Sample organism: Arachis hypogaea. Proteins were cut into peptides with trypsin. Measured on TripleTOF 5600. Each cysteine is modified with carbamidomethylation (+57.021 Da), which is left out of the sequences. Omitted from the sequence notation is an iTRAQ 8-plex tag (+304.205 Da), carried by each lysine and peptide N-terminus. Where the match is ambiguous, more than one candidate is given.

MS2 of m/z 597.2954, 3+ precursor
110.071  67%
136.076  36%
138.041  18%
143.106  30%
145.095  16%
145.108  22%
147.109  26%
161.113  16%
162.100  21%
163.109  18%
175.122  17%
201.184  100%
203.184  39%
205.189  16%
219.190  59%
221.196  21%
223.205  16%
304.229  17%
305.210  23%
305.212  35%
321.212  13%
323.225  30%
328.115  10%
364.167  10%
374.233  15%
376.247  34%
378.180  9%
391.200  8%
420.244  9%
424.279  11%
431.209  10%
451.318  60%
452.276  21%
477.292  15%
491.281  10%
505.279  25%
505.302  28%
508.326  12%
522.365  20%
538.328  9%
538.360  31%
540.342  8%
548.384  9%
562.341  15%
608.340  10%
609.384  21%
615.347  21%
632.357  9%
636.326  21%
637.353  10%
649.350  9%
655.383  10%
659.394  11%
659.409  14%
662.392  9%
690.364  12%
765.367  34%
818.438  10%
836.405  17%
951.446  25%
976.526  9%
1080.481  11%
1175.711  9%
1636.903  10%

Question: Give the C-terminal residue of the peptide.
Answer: Lysine (K).

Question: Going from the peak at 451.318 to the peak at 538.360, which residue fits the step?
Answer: Observed 87.042, residue mass 87.032, matched to serine (S).

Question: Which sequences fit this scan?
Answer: AEMEADETASK [99%]

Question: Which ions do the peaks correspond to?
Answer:
| m/z | ion |
|---|---|
| 305.212 | intact tag |
| 376.247 | b1 |
| 420.244 | y5²⁺ |
| 451.318 | y1 |
| 477.292 | a2 |
| 505.302 | b2 |
| 538.360 | y2 |
| 608.340 | a3 |
| 609.384 | y3 |
| 636.326 | b3 |
| 765.367 | b4 |
| 836.405 | b5 |
| 951.446 | b6 |
| 1080.481 | b7 |

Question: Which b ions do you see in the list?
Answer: b1, b2, b3, b4, b5, b6 and b7.

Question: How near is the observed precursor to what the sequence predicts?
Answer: Calculated m/z: 597.3081; error: -21.3 ppm.

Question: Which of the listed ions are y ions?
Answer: y1, y2, y3 and y5.